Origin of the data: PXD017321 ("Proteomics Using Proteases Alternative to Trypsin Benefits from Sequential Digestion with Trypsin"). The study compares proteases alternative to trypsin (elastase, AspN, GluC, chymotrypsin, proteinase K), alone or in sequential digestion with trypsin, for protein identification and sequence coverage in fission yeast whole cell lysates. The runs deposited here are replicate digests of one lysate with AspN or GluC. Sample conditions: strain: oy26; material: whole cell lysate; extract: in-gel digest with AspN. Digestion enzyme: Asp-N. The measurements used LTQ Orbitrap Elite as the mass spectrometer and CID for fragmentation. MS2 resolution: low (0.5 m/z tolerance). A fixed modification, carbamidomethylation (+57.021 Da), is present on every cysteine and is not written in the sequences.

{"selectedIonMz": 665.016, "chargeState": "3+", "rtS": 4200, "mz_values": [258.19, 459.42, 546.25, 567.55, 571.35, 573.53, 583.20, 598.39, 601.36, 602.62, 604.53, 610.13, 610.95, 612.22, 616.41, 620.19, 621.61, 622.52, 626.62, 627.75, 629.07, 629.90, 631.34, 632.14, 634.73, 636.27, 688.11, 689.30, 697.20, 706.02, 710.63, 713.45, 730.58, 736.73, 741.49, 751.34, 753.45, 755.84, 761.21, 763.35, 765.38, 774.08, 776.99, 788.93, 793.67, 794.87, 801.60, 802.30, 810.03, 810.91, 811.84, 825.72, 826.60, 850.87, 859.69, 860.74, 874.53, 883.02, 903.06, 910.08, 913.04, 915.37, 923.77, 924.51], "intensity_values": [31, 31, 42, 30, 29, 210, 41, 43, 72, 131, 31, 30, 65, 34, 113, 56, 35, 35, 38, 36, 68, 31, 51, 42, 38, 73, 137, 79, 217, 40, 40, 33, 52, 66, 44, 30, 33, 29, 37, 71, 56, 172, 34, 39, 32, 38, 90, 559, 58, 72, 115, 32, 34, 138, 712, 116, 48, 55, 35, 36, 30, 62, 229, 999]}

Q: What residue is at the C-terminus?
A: Q = glutamine.

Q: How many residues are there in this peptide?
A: 17 residues long.

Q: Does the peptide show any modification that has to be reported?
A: No, nothing to report.

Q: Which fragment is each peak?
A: 601.36 y5, 801.60 y7, 697.20 b12²⁺, 802.30 b14²⁺, 859.69 b15²⁺, 573.53 b15³⁺, 616.41 b16³⁺, 688.11 b12-H2O²⁺ or y6, 850.87 b15-H2O²⁺ or b15-NH3²⁺

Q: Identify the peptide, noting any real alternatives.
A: DILEKARQHTISPLDEQ, 0.99

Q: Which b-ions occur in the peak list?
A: b12, b14, b15 and b16.

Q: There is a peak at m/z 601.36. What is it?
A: m/z 601.36 is labelled y5, which refers to the last 5 residues (PLDEQ), charge 1+.